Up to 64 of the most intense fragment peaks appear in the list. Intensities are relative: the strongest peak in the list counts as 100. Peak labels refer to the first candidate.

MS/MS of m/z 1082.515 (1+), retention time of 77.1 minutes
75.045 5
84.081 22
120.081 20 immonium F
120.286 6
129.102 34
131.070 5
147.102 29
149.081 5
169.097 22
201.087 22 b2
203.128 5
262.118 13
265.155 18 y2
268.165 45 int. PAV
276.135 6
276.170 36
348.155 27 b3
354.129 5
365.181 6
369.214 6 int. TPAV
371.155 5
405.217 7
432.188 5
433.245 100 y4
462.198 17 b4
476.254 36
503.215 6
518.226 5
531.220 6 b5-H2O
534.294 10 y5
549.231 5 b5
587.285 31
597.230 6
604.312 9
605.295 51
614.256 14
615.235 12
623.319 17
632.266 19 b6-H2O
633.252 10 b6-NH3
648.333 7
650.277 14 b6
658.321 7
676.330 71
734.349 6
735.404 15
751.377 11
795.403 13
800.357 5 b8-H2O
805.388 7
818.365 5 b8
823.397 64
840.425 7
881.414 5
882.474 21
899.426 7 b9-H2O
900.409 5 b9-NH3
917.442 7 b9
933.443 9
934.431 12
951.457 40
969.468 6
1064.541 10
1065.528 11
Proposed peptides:
* AEFNSTPAVF (0.99)
Elemental formula: C50H71N11O16
Calculated monoisotopic mass: 1081.5080 Da
Share of listed intensity explained: 32%
Cleavages seen: 7 of 9
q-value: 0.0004
From protein: Nardilysin (NRDC, O43847)
Position in protein: 782-791
Residues the ladder does not order: A1-E2, P7-A8
Looks chimeric with: AEFKEAFQL [z=1] - b5 = 605.295 | b6 = 676.330 | y6 = 735.404 | b7 = 823.397 | y7 = 882.474 | b8 = 951.457

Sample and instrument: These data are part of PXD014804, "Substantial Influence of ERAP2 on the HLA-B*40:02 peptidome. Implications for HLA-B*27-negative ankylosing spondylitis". The biological source of the sample is Homo sapiens. Sample conditions: strain: HMy2.C1R transfected with HLA-B*40:02; material: B lymphoblastoid cells; extract: HLA class I-bound peptides (W6/32 immunoaffinity, acid elution). No protease digestion was performed before the peptides were measured. Measured on Q Exactive (HCD).